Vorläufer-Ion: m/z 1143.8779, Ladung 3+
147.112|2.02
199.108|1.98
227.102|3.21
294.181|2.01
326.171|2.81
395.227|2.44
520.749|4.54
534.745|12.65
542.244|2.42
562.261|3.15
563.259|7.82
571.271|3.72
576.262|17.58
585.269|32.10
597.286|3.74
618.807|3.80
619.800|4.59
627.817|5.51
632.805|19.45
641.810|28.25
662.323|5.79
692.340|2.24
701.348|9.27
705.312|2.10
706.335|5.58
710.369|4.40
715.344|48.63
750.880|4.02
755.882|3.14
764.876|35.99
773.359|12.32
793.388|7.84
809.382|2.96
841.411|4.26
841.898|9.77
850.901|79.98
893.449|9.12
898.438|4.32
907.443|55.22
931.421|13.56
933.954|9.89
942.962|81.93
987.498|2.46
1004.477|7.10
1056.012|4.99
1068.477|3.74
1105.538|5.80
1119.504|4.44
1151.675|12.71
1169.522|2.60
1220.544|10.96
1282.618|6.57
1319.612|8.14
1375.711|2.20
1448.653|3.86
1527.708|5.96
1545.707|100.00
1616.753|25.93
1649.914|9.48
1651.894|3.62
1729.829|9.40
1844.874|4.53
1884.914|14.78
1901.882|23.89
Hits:
1) RFQTEGPDHTIFVGDLAPEVTDYMLSDTFK - 0.99
Molecular formula: C154H229N37O50S
Mass error: -3.4 ppm
Share of listed intensity explained: 88%
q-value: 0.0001
Stretches of unproven order: R1-E5, G6-D8, S26-D27
Peak labels:
y13 1545.707
b17++ 942.962
b15++ 850.901
b16++ 907.443
b12++ 715.344
b13++ 764.876
b10++ 585.269
b11++ 641.810
y14 1616.753
y17 1901.882
b11-H2O++ 632.805
b10-H2O++ 576.262
b17 1884.914
b8 931.421
b9++ 534.745
y13++ 773.359
y10 1220.544
b17-H2O++ 933.954
b15-H2O++ 841.898
y15 1729.829
y11 1319.612
b14++ 793.388
y8 1004.477
b11 1282.618
y13-H2O 1527.708
b20++ 1105.538
b5 662.323
b12-H2O++ 706.335
b19++ 1056.012
y9 1119.504
y6 710.369
b16-H2O++ 898.438
y7 841.411
y12 1448.653
y5 597.286
b9 1068.477
int. PE 227.102
int. PEV 326.171
b10 1169.522
y3 395.227
int. PEVTD 542.244
y1 147.112
y2 294.181
int. PE-CO 199.108

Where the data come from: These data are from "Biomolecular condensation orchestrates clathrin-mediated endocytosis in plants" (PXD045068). Sampled organism(s): Arabidopsis thaliana. Experimental condition: strain: PSB-D; material: cell suspension culture. Digestion enzyme: trypsin. Instrument = Q Exactive.